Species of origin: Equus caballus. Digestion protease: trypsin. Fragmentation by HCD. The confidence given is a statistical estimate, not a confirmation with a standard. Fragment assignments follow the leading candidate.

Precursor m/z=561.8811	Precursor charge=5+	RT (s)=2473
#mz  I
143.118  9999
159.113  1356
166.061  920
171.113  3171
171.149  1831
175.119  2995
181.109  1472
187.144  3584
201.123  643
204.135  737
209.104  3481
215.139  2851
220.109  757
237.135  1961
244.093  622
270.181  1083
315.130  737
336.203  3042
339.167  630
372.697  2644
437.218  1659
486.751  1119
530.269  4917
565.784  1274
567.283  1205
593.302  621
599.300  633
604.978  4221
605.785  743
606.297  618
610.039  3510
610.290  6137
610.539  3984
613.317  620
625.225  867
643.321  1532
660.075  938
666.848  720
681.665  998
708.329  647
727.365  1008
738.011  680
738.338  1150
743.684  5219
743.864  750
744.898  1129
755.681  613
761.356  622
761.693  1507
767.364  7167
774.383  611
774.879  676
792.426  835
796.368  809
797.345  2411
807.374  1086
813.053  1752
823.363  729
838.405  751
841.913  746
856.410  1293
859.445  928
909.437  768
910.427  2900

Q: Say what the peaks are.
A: y1 175.119, y7(2+) 372.697, y8(2+) 437.218, y9(2+) 486.751, y10(2+) 530.269, y11(2+) 565.784, y15(2+) 743.864, y17(3+) 567.283, y18(3+) 604.978, y19(3+) 643.321, y20(3+) 681.665, y22(3+) 743.684, y23(3+) 767.364, y24(3+) 813.053, b2 171.113, b3 270.181, b16(2+) 774.383, b17(2+) 838.405, y6-NH3 613.317, y7-NH3 727.365, y8-NH3 856.410, y17-NH3(2+) 841.913, a2 143.118, internal HA-CO 181.109, internal HA 209.104, internal VH 237.135, internal EN 244.093, internal VVH 336.203, b16(2+) 13C 774.879

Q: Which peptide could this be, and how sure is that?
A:
* AVVVHAGEDDLGRGGNQASVENGNAGRR, almost certain

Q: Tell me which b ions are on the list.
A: b2, b3, b16 and b17.